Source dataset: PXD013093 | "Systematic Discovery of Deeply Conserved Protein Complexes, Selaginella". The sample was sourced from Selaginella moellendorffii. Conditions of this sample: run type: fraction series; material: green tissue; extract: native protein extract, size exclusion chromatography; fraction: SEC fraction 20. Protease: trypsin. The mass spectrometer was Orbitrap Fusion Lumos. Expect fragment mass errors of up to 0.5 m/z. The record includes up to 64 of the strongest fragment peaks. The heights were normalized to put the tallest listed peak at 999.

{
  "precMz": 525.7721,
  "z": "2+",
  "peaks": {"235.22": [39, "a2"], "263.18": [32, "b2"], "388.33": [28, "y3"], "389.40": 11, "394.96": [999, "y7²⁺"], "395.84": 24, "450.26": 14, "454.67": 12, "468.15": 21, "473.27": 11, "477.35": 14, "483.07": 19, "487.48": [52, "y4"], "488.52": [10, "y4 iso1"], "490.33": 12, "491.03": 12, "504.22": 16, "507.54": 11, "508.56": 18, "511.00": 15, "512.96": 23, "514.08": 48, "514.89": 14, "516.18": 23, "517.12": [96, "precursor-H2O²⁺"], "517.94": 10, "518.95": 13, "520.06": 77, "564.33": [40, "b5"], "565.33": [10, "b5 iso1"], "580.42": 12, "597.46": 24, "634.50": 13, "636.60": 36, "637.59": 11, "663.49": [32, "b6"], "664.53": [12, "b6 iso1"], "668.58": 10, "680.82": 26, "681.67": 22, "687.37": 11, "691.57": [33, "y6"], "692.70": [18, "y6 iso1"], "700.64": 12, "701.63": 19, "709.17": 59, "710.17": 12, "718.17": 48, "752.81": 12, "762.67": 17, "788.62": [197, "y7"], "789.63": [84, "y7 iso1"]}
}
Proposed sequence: DFPGFVVNR - 0.99
Modifications: none
Formula: C49H71N13O13
Precursor mass error: +0.2 ppm
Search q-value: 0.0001
Measured neutral mass: 1049.530 Da